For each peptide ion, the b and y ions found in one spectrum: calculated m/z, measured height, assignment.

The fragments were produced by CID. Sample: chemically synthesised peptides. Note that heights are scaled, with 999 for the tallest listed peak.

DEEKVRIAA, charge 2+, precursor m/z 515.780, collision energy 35
    870.468, 77 "b7"
    786.483, 359 "y7"
    757.384, 154 "b6"
    657.441, 589 "y6"
    601.283, 218 "b5"
    529.346, 999 "y5"
    502.214, 77 "b4"
    471.256, 794 "b8(2+)"
    458.267, 781 "y8(2+)"
    435.738, 307 "b7(2+)"
    430.277, 819 "y4"
    393.745, 973 "y7(2+)"
    379.196, 371 "b6(2+)"
    374.119, 218 "b3"
    329.224, 192 "y6(2+)"
    274.176, 38 "y3"
    245.077, 461 "b2"
    161.092, 38 "y2"

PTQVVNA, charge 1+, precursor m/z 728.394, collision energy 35
    639.346, 450 "b6"
    530.293, 60 "y5"
    525.303, 999 "b5"
    426.235, 589 "b4"
    327.166, 270 "b3"

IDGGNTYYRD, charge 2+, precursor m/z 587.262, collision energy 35
    1060.433, 350 "y9"
    1040.480, 20 "b9"
    945.406, 999 "y8"
    888.385, 130 "y7"
    884.378, 60 "b8"
    831.363, 200 "y6"
    721.315, 110 "b7"
    717.320, 490 "y5"
    616.273, 619 "y4"
    558.252, 130 "b6"
    530.720, 130 "y9(2+)"
    520.743, 669 "b9(2+)"
    473.207, 110 "y8(2+)"
    457.204, 170 "b5"
    453.209, 719 "y3"
    444.696, 20 "y7(2+)"
    416.185, 20 "y6(2+)"
    359.164, 10 "y5(2+)"
    343.161, 40 "b4"
    290.146, 260 "y2"
    286.140, 40 "b3"
    229.118, 230 "b2"

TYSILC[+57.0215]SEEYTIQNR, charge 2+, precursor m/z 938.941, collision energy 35
    1702.763, 40 "b14"
    1612.764, 60 "y13"
    1588.720, 80 "b13"
    1525.732, 50 "y12"
    1460.661, 120 "b12"
    1412.647, 500 "y11"
    1347.577, 110 "b11"
    1299.563, 999 "y10"
    1246.530, 170 "b10"
    1139.533, 739 "y9"
    1083.466, 160 "b9"
    1052.501, 300 "y8"
    954.424, 30 "b8"
    923.458, 370 "y7"
    888.417, 10 "y14(2+)"
    825.381, 30 "b7"
    806.885, 230 "y13(2+)"
    794.416, 579 "y6"
    763.369, 50 "y12(2+)"
    738.349, 50 "b6"
    706.827, 70 "y11(2+)"
    650.285, 30 "y10(2+)"
    631.352, 739 "y5"
    578.318, 70 "b5"
    530.305, 370 "y4"
    465.234, 30 "b4"
    417.220, 609 "y3"
    352.150, 30 "b3"
    289.162, 90 "y2"

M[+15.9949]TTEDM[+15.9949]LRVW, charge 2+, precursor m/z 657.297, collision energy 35
    1166.551, 20 "y9"
    1109.497, 260 "b9"
    1065.503, 240 "y8"
    1010.428, 370 "b8"
    964.456, 190 "y7"
    854.327, 90 "b7"
    835.413, 220 "y6"
    741.243, 40 "b6"
    720.386, 140 "y5"
    594.208, 150 "b5"
    583.779, 20 "y9(2+)"
    573.351, 140 "y4"
    555.252, 999 "b9(2+)"
    533.255, 30 "y8(2+)"
    505.718, 380 "b8(2+)"
    479.181, 50 "b4"
    460.267, 310 "y3"
    350.138, 20 "b3"
    304.166, 240 "y2"
    249.090, 140 "b2"
    205.097, 110 "y1"

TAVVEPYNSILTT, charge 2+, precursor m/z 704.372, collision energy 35
    1288.678, 45 "b12"
    1187.631, 636 "b11"
    1136.583, 114 "y10"
    1074.547, 431 "b10"
    1037.515, 318 "y9"
    961.463, 68 "b9"
    908.472, 999 "y8"
    874.430, 114 "b8"
    760.388, 68 "b7"
    648.356, 68 "y6"
    534.313, 68 "y5"
    500.271, 750 "b5"
    371.229, 250 "b4"
    334.197, 91 "y3"
    272.160, 159 "b3"
    221.113, 114 "y2"

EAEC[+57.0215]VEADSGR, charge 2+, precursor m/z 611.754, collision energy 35
    1048.389, 18 "b10"
    1022.421, 35 "y9"
    904.335, 53 "b8"
    893.378, 210 "y8"
    789.308, 88 "b7"
    733.348, 350 "y7"
    718.271, 105 "b6"
    634.279, 999 "y6"
    589.229, 859 "b5"
    547.233, 88 "y10(2+)"
    511.714, 158 "y9(2+)"
    505.237, 526 "y5"
    490.160, 53 "b4"
    447.193, 140 "y8(2+)"
    434.199, 368 "y4"
    330.130, 53 "b3"
    319.172, 193 "y3"
    232.140, 53 "y2"
    201.087, 35 "b2"

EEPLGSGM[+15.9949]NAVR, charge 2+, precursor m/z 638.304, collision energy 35
    1101.488, 10 "b11"
    1017.515, 40 "y10"
    807.378, 150 "y8"
    750.356, 60 "y7"
    663.324, 80 "y6"
    613.283, 20 "b6"
    606.303, 20 "y5"
    526.251, 10 "b5"
    509.261, 999 "y10(2+)"
    469.229, 10 "b4"
    459.267, 10 "y4"
    274.187, 10 "y2"

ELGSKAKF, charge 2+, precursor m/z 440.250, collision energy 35
    750.451, 35 "y7"
    714.414, 508 "b7"
    637.367, 999 "y6"
    586.320, 438 "b6"
    580.345, 70 "y5"
    515.282, 35 "b5"
    493.313, 105 "y4"
    387.187, 158 "b4"
    375.729, 561 "y7(2+)"
    365.218, 175 "y3"
    357.711, 543 "b7(2+)"
    319.187, 228 "y6(2+)"
    300.155, 18 "b3"
    294.181, 70 "y2"
    290.676, 53 "y5(2+)"
    258.145, 35 "b5(2+)"
    243.134, 491 "b2"
    166.086, 876 "y1"

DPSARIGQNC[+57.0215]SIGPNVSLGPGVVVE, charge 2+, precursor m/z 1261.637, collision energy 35
    1996.017, 20 "y20"
    1923.934, 190 "b19"
    1882.933, 40 "y19"
    1866.913, 450 "b18"
    1753.829, 140 "b17"
    1697.853, 40 "y17"
    1666.797, 480 "b16"
    1583.810, 40 "y16"
    1567.728, 90 "b15"
    1453.685, 20 "b14"
    1423.779, 60 "y15"
    1356.632, 260 "b13"
    1336.747, 70 "y14"
    1299.611, 999 "b12"
    1223.663, 819 "y13"
    1204.124, 70 "y24(2+)"
    1188.110, 529 "b24(2+)"
    1186.527, 140 "b11"
    1166.642, 200 "y12"
    1155.597, 100 "y23(2+)"
    1138.576, 749 "b23(2+)"
    1112.081, 50 "y22(2+)"
    1099.495, 100 "b10"
    1089.042, 220 "b22(2+)"
    1076.563, 140 "y21(2+)"
    1069.589, 10 "y11"
    1039.508, 60 "b21(2+)"
    1010.997, 20 "b20(2+)"
    962.471, 40 "b19(2+)"
    955.546, 50 "y10"
    939.464, 80 "b9"
    933.960, 40 "b18(2+)"
    856.477, 210 "y9"
    833.902, 10 "b16(2+)"
    825.421, 90 "b8"
    769.445, 110 "y8"
    697.363, 20 "b7"
    656.361, 390 "y7"
    640.341, 50 "b6"
    599.340, 200 "y6"
    527.257, 30 "b5"

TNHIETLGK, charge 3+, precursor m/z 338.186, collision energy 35
    595.283, 64 "b5"
    547.309, 64 "y5"
    466.241, 193 "b4"
    456.251, 999 "y8(2+)"
    433.722, 161 "b8(2+)"
    418.266, 548 "y4"
    405.211, 64 "b7(2+)"
    399.229, 226 "y7(2+)"
    353.157, 97 "b3"
    348.669, 32 "b6(2+)"
    330.700, 129 "y6(2+)"
    317.218, 387 "y3"
    298.145, 290 "b5(2+)"
    233.624, 32 "b4(2+)"
    209.637, 129 "y4(2+)"
    204.134, 226 "y2"
    147.113, 97 "y1"

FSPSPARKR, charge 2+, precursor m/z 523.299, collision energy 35
    871.478, 580 "b8"
    811.490, 95 "y7"
    743.383, 54 "b7"
    714.437, 40 "y6"
    627.405, 122 "y5"
    516.245, 67 "b5"
    459.315, 40 "y3"
    449.764, 216 "y8(2+)"
    436.243, 54 "b8(2+)"
    419.193, 40 "b4"
    406.248, 999 "y7(2+)"
    357.722, 27 "y6(2+)"
    332.160, 13 "b3"
    314.206, 149 "y5(2+)"
    303.214, 67 "y2"
    235.108, 40 "b2"
    175.119, 351 "y1"

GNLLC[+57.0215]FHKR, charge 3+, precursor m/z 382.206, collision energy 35
    587.341, 20 "y4"
    544.295, 50 "y8(2+)"
    487.274, 629 "y7(2+)"
    485.750, 40 "b8(2+)"
    440.273, 20 "y3"
    430.732, 999 "y6(2+)"
    421.703, 20 "b7(2+)"
    398.240, 20 "b4"
    374.190, 959 "y5(2+)"
    303.214, 20 "y2"
    294.174, 80 "y4(2+)"
    285.156, 120 "b3"
    175.119, 60 "y1"
    172.072, 210 "b2"